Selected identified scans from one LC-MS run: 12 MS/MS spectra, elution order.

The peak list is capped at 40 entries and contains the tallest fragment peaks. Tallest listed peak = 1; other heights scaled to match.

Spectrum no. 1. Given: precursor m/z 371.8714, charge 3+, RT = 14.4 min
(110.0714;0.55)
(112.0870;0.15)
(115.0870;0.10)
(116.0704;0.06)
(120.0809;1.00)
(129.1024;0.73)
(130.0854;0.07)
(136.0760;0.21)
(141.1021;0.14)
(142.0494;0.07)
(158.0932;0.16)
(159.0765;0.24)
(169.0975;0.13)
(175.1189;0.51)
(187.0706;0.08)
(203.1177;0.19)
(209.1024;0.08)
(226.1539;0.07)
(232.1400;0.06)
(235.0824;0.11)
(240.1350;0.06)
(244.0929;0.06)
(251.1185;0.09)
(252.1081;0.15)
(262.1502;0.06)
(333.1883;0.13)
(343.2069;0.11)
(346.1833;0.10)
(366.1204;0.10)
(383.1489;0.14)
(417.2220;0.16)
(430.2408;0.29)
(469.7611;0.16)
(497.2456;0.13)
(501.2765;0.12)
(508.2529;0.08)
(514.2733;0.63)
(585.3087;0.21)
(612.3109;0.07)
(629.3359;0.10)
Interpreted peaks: y1 (175.1189); y2 (262.1502); y3 (333.1883); y4 (430.2408); y5 (501.2765); y6 (629.3359); b2 (187.0706); b3 (244.0929); y1-17 (158.0932); y6-17 (612.3109); a2 (159.0765); internal-APA (240.1350); imm(R-17) (112.0870)
Possible peptides:
* DAGLKQAPASR (confidence 99%)

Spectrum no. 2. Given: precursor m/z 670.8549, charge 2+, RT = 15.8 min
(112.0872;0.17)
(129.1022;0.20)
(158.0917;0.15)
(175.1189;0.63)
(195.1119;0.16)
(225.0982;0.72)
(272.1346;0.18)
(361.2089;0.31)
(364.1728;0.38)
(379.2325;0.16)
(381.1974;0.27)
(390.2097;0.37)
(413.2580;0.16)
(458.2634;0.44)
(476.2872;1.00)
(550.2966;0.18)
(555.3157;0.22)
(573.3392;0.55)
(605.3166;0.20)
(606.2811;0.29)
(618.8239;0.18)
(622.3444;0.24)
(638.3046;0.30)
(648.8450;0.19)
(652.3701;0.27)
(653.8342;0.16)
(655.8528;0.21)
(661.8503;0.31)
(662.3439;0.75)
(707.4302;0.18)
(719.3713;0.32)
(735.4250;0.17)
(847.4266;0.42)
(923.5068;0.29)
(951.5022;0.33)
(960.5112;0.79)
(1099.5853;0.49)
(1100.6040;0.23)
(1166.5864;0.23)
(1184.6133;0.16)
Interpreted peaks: y1 (175.1189); y3 (390.2097); y5 (606.2811); y6 (719.3713); y7 (847.4266); y8 (960.5112); b2 (225.0982); b3 (381.1974); b5 (622.3444); b6 (735.4250); b8 (951.5022); b10 (1166.5864); y1-17 (158.0917); y2-17 (272.1346); y9-17 (1099.5853); y9-17^2 (550.2966); y10-17^2 (618.8239); b3-17 (364.1728); b5-17 (605.3166); a6 (707.4302); a8 (923.5068); prec-18^2 (661.8503); prec-17^2 (662.3439); imm(R-17) (112.0872)
Possible peptides:
* SHRLQLSETNR (confidence 99%)

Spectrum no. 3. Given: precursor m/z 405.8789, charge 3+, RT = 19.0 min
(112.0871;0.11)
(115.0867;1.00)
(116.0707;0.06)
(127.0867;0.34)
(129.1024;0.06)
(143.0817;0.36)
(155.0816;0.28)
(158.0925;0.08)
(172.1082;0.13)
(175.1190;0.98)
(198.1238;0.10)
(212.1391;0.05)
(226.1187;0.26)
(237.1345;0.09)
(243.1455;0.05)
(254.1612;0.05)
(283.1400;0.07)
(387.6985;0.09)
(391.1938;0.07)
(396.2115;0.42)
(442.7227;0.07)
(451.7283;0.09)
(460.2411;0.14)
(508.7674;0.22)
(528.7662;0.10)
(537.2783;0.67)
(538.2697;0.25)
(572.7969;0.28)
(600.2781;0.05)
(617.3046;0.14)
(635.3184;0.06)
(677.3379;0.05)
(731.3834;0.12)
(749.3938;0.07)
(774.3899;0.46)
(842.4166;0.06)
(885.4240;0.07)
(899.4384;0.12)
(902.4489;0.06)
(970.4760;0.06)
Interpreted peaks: y1 (175.1190); y3 (391.1938); y6^2 (396.2115); y7^2 (460.2411); y8^2 (508.7674); y9^2 (537.2783); y10^2 (572.7969); b2 (143.0817); y1-17 (158.0925); y5-17 (677.3379); y6-17 (774.3899); y6-17^2 (387.6985); y7-17 (902.4489); y7-17^2 (451.7283); y9-17^2 (528.7662); a2 (115.0867); a3 (172.1082); internal-GP-28 (127.0867); internal-GP (155.0816); internal-PQ-28 (198.1238); internal-PQ (226.1187); internal-PR (254.1612); internal-GPQ (283.1400); internal-PRFTD (617.3046); imm(R-17) (112.0871)
Possible peptides:
* AAGPQPRFTDR (confidence 99%)

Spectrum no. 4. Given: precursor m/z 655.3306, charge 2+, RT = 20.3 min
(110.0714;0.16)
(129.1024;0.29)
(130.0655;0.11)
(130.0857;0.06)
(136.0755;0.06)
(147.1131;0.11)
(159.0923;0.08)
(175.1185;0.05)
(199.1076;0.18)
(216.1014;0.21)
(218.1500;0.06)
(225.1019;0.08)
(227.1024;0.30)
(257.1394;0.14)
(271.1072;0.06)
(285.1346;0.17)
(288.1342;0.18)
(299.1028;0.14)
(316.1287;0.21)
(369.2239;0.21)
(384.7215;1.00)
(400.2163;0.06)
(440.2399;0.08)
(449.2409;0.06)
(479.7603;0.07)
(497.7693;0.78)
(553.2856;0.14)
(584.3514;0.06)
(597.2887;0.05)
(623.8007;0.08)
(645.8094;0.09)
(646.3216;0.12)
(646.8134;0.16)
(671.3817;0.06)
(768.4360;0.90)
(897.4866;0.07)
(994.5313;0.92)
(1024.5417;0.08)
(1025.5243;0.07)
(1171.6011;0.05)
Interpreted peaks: y1 (175.1185); y3 (369.2239); y5 (584.3514); y6 (671.3817); y7 (768.4360); y7^2 (384.7215); y8 (897.4866); y8^2 (449.2409); y9 (994.5313); y9^2 (497.7693); b2 (316.1287); y8-18^2 (440.2399); y10-18^2 (553.2856); a2 (288.1342); prec-18^2 (646.3216); prec-17^2 (646.8134); internal-EP-28 (199.1076); internal-EP (227.1024); internal-PSSK (400.2163); imm(W) (159.0923)
Possible peptides:
* WEPEPSSKPPR (confidence 99%)

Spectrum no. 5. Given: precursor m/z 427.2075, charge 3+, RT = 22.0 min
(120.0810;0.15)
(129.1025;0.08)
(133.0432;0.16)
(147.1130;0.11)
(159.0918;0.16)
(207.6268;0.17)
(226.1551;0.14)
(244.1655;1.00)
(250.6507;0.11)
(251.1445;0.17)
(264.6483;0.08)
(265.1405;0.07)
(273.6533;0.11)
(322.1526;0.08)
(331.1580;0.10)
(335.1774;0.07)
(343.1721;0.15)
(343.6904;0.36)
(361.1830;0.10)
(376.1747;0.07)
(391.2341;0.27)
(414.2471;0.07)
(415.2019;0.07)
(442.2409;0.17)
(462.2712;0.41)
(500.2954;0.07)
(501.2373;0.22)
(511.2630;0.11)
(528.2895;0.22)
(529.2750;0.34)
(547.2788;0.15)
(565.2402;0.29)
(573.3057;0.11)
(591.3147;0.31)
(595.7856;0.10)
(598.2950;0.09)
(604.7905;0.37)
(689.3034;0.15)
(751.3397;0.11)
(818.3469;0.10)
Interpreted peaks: y1 (147.1130); y2 (244.1655); y3 (391.2341); y4 (462.2712); y5 (591.3147); y6 (751.3397); y6^2 (376.1747); y9^2 (547.2788); y10^2 (604.7905); b3 (343.1721); b4 (442.2409); b5 (529.2750); b5^2 (265.1405); b6 (689.3034); b7 (818.3469); y1-18 (129.1025); y2-18 (226.1551); y5-18 (573.3057); y10-18^2 (595.7856); b5-18 (511.2630); a4 (414.2471); imm(F) (120.0810); imm(C(cam)) (133.0432)
Possible peptides:
* ADRVSC[+57.0215]EAFPK (confidence 99%)

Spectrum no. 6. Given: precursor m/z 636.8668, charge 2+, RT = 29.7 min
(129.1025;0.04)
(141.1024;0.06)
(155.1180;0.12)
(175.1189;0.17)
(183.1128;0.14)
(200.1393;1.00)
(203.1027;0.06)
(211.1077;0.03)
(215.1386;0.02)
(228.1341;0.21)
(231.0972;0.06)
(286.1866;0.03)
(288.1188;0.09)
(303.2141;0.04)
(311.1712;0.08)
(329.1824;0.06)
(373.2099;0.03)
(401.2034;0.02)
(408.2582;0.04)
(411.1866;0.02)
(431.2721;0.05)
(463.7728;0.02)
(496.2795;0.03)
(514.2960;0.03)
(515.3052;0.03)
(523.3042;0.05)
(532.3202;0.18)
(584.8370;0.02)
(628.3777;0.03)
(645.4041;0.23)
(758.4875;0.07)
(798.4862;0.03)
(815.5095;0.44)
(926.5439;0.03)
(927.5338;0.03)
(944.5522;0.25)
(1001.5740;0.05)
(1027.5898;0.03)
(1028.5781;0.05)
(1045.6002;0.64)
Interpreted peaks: y1 (175.1189); y2 (303.2141); y3 (431.2721); y4 (532.3202); y5 (645.4041); y6 (758.4875); y7 (815.5095); y7^2 (408.2582); y8 (944.5522); y9 (1045.6002); y9^2 (523.3042); b2 (228.1341); b3 (329.1824); y2-17 (286.1866); y5-17 (628.3777); y7-17 (798.4862); y8-18 (926.5439); y8-17 (927.5338); y8-18^2 (463.7728); y9-18 (1027.5898); y9-17 (1028.5781); y9-18^2 (514.2960); b2-17 (211.1077); b3-18 (311.1712); a2 (200.1393); internal-TE-28 (203.1027); internal-IT (215.1386); internal-TE (231.0972); internal-TEG (288.1188); internal-ITEG (401.2034)
Possible peptides:
* NITEGLLTQKR (confidence 99%)

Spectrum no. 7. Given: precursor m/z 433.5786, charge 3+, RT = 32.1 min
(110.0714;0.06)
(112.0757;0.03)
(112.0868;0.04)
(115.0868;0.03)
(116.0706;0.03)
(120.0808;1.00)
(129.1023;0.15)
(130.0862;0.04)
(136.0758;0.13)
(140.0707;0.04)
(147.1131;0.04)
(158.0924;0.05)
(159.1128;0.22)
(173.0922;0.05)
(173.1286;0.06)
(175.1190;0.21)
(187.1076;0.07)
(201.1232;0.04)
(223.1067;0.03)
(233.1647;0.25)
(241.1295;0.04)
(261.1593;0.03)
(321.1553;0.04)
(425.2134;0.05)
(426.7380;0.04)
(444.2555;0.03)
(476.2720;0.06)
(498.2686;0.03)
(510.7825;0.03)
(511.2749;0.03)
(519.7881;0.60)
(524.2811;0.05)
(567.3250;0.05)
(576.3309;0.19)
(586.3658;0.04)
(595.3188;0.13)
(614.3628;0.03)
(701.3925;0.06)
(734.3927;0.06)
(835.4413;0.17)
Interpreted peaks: y1 (175.1190); y3 (425.2134); y4 (524.2811); y5 (595.3188); y7^2 (426.7380); y8^2 (476.2720); y9^2 (519.7881); y10^2 (576.3309); b2 (261.1593); y1-17 (158.0924); y2-17 (321.1553); y6-17 (734.3927); y7-17 (835.4413); y9-18^2 (510.7825); y9-17^2 (511.2749); y10-18^2 (567.3250); a2 (233.1647); internal-SV-28 (159.1128); internal-LS-28 (173.1286); internal-SV (187.1076); internal-LS (201.1232); internal-SVTR (444.2555); imm(R-17) (112.0868); imm(F) (120.0808); imm(Y) (136.0758)
Possible peptides:
* FLSVTRAVSYR (confidence 99%)

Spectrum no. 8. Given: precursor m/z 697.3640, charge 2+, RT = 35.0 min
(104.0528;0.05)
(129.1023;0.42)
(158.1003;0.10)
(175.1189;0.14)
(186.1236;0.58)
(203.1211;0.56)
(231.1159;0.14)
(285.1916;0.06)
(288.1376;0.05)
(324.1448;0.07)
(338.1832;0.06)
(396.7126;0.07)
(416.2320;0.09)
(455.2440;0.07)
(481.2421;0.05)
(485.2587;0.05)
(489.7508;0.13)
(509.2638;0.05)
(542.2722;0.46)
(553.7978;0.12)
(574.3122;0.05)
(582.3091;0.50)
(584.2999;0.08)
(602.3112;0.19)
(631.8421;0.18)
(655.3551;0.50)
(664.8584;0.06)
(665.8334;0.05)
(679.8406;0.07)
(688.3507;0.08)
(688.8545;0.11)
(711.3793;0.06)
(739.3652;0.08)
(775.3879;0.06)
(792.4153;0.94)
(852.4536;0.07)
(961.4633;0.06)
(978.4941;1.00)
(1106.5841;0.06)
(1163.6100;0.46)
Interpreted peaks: y1 (175.1189); y2 (338.1832); y4 (542.2722); y5 (655.3551); y6 (792.4153); y6^2 (396.7126); y7 (978.4941); y7^2 (489.7508); y8 (1106.5841); y8^2 (553.7978); y9 (1163.6100); y9^2 (582.3091); y10^2 (631.8421); b2 (231.1159); b3 (288.1376); b4 (416.2320); b5 (602.3112); b6 (739.3652); b7 (852.4536); b8^2 (455.2440); y6-17 (775.3879); y7-17 (961.4633); y7-17^2 (481.2421); b5-18 (584.2999); a2 (203.1211); a6 (711.3793); prec-17^2 (688.8545); internal-GK (186.1236); internal-VGK (285.1916); internal-WH (324.1448); internal-GKWH (509.2638); imm(M) (104.0528)
Possible peptides:
* MVGKWHLGFYR (confidence 99%)

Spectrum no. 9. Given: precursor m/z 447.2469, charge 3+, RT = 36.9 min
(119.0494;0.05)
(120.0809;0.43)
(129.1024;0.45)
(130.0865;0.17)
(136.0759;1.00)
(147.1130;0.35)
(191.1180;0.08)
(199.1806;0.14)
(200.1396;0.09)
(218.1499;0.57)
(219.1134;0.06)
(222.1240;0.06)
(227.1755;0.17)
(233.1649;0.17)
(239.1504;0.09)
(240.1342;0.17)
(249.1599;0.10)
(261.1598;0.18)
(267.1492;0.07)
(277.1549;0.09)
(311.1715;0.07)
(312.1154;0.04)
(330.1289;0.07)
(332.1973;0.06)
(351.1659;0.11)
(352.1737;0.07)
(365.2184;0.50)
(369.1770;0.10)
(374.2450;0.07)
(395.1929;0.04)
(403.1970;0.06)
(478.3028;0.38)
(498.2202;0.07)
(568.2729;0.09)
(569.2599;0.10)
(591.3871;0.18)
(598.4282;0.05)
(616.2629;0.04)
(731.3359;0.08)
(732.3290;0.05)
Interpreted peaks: y1 (147.1130); y2 (218.1499); y3 (365.2184); y4 (478.3028); y5 (591.3871); y1-18 (129.1024); y1-17 (130.0865); y2-18 (200.1396); b2-18 (239.1504); b2-17 (240.1342); b2-18^2 (120.0809); b3-17 (369.1770); b4-17 (498.2202); b5-18 (568.2729); b5-17 (569.2599); b6-18 (731.3359); internal-FA-28 (191.1180); internal-LL-28 (199.1806); internal-FA (219.1134); internal-LL (227.1755); internal-LF-28 (233.1649); internal-YL-28 (249.1599); internal-LF (261.1598); internal-YL (277.1549); internal-EEA (330.1289); internal-LFA (332.1973); internal-LLF (374.2450); imm(Y) (136.0759)
Possible peptides:
* QKEEAYLLFAK (confidence 99%)

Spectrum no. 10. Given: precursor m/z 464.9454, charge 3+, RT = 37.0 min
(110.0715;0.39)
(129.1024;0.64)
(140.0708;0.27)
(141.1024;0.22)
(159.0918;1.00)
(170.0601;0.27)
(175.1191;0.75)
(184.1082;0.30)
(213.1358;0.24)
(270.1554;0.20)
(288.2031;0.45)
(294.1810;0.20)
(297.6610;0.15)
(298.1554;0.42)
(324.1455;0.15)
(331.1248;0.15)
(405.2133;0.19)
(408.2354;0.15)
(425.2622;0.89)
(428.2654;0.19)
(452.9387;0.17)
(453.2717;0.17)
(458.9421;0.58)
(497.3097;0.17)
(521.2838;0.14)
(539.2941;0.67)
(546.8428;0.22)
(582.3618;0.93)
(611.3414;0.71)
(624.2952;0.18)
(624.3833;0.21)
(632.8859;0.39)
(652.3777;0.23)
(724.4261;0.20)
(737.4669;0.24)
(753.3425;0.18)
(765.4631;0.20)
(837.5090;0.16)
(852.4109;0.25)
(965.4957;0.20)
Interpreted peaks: y1 (175.1191); y2 (288.2031); y3 (425.2622); y3^2 (213.1358); y4 (611.3414); y5 (724.4261); y6 (837.5090); y7^2 (497.3097); y8^2 (546.8428); y9^2 (582.3618); y10^2 (632.8859); y3-17 (408.2354); y4-17^2 (297.6610); b5-17 (539.2941); b6-17 (652.3777); b7-17 (765.4631); prec-18^3 (458.9421); internal-WH (324.1455); imm(H) (110.0715); imm(W) (159.0918)
Possible peptides:
* QTAVRLLWHLR (confidence 99%)
Probably mixed in: LWKIVESDQFK/3 at m/z 464.92, with y2 (294.1810); b3 (428.2654); y5 (624.2952); y6 (753.3425); y7 (852.4109); y8 (965.4957)

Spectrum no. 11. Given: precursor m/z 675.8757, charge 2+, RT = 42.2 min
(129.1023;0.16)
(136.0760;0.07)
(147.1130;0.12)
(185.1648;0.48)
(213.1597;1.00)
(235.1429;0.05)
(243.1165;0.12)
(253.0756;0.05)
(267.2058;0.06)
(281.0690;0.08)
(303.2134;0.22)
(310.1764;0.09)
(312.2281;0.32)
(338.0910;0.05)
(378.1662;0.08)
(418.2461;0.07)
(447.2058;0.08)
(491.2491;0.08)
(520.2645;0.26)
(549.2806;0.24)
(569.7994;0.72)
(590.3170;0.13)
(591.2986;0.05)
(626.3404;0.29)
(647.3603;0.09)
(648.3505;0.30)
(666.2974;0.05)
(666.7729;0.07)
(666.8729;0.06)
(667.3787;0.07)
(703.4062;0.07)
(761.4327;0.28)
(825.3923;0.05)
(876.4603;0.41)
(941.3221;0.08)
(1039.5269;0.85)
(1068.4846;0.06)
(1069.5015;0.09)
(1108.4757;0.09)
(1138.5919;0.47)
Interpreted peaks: y1 (147.1130); y2 (303.2134); y4 (549.2806); y5 (648.3505); y6 (761.4327); y7 (876.4603); y8 (1039.5269); y8^2 (520.2645); y9 (1138.5919); y9^2 (569.7994); y10^2 (626.3404); b2 (213.1597); b3 (312.2281); b5 (590.3170); b6 (703.4062); y1-18 (129.1023); a2 (185.1648); prec-18^2 (666.8729); internal-VYD (378.1662); internal-LVYD (491.2491); imm(Y) (136.0760); prec-18^2 13C (667.3787)
Possible peptides:
* VLVYDLVMDRK (confidence 99%)

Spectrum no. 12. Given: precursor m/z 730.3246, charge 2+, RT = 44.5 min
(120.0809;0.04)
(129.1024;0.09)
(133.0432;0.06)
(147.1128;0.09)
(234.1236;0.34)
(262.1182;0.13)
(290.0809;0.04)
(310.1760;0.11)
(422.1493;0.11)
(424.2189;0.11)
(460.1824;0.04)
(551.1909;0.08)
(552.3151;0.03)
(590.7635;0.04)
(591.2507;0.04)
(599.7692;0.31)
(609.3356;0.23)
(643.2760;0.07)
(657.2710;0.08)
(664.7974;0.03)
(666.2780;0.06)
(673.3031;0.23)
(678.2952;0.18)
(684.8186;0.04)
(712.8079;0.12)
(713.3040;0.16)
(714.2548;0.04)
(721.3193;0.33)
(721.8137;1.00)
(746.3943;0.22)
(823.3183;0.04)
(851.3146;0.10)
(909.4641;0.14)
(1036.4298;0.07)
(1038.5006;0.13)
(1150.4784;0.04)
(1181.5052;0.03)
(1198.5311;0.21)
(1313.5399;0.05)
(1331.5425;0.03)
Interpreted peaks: y1 (147.1128); y2 (310.1760); y3 (424.2189); y4 (552.3151); y5 (609.3356); y6 (746.3943); y7 (909.4641); y8 (1038.5006); y9 (1198.5311); y9^2 (599.7692); y10^2 (673.3031); b2 (262.1182); b3 (422.1493); b4 (551.1909); b5 (714.2548); b6 (851.3146); b8 (1036.4298); b9 (1150.4784); b10 (1313.5399); b10^2 (657.2710); y1-18 (129.1024); y9-17 (1181.5052); y9-18^2 (590.7635); y9-17^2 (591.2507); a2 (234.1236); a6 (823.3183); prec-18^2 (721.3193); prec-17^2 (721.8137); internal-C[+57.0215]E (290.0809); imm(F) (120.0809); imm(C(cam)) (133.0432)
Possible peptides:
* NFC[+57.0215]EYHGKNYK (confidence 99%)

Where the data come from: Experimental condition: run type: standard. The fragmentation method was HCD. No biological sample was used; the peptides were synthesised.